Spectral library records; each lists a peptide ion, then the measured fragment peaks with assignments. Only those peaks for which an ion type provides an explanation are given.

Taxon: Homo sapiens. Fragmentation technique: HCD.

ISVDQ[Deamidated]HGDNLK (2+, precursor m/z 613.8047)
110.072 17 immonium H
129.102 46 y1-H2O
130.087 37 y1-NH3
147.113 65 y1
159.113 21 internal SV-CO
173.129 37 a2
187.108 21 internal SV
201.124 57 b2
260.197 20 y2
282.181 13 b3-H2O
374.240 14 y3
464.212 30 y8++
513.747 44 y9++
546.288 35 y5
557.262 100 y10++
683.347 37 y6
812.391 28 y7
927.416 69 y8
967.412 29 b9
1026.486 37 y9
1113.519 42 y10
ID confidence: 0.99

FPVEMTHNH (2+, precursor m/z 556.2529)
110.072 57 immonium H
120.081 100 immonium F
156.077 32 y1
169.133 57 internal PV-CO
197.128 26 internal PV
217.133 39 a2
245.129 37 b2
252.109 7 y2-H2O
253.093 7 y2-NH3
270.120 18 y2
326.170 5 internal PVE
407.179 16 y3
473.239 6 b4
482.719 40 y8++
508.226 10 y4
639.267 31 y5
695.318 8 internal PVEMTH
750.300 17 y6-H2O
768.308 47 y6
850.350 7 y7-NH3
867.374 43 y7
964.436 6 y8
ID confidence: 0.99

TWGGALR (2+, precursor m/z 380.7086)
129.066 13 internal GA
159.092 6 immonium W
175.119 7 y1
186.087 2 internal GGA
260.140 35 a2
271.176 5 y2-NH3
288.135 9 b2
288.202 2 y2
299.172 2 internal GGAL
321.672 12 y6-NH3++
416.260 6 y4
456.260 4 y5-NH3
473.284 100 y5
659.361 8 y6
ID confidence: 0.99